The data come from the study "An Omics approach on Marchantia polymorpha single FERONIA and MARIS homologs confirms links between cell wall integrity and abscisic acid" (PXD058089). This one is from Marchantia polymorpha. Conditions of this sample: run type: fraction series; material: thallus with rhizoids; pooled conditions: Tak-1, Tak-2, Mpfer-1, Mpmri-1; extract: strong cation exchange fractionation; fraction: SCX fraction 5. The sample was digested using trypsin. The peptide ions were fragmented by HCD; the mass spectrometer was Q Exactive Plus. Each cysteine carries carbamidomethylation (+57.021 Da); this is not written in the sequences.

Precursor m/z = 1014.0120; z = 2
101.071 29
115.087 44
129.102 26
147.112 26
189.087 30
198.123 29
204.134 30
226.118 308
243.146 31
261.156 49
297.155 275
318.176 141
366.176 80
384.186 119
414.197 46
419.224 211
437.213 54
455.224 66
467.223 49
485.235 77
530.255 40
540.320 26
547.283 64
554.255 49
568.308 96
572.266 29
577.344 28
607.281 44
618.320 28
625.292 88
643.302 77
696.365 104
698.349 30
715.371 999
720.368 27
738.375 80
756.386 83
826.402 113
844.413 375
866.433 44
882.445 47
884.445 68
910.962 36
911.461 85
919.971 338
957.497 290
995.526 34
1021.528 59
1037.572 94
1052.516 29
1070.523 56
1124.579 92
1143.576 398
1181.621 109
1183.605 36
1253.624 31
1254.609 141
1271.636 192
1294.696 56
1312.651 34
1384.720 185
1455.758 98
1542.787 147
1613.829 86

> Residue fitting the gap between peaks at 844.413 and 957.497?
The peaks are 113.084 apart, matching leucine or isoleucine (L/I) with residue mass 113.084.

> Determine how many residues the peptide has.
20 amino acid residues.

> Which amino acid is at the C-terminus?
Lysine, K.

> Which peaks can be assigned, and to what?
715.371 y8
1143.576 y11
844.413 y9
919.971 y18++
226.118 internal-PQ
957.497 y10
297.155 internal-PQA
419.224 y5
1271.636 y12
1384.720 y13
1542.787 y15
318.176 y4
1254.609 y12-NH3
384.186 internal-SPQA
826.402 y9-H2O
1455.758 y14
568.308 internal-PQASAL
625.292 b7-H2O
1613.829 y16
911.461 y18-NH3++
756.386 b8
738.375 b8-H2O
485.235 b5
643.302 b7
884.445 b9
455.224 internal-PQASA
547.283 y6
1070.523 b10
467.223 b5-H2O
261.156 y3
554.255 b6-H2O
414.197 b4
866.433 b9-H2O
530.255 y6-NH3
1183.605 b11
910.962 y18-H2O++
1312.651 b12
1253.624 y12-H2O
243.146 y3-H2O
189.087 b2
698.349 y8-NH3
204.134 y2
198.123 internal-PQ-CO
572.266 b6
1052.516 b10-H2O
101.071 immonium Q
618.320 y7
147.112 y1
129.102 y1-H2O

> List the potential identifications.
TSPQASALQWLEPAQTGGGK
Estimated confidence: 0.99
Other possibilities: none in contention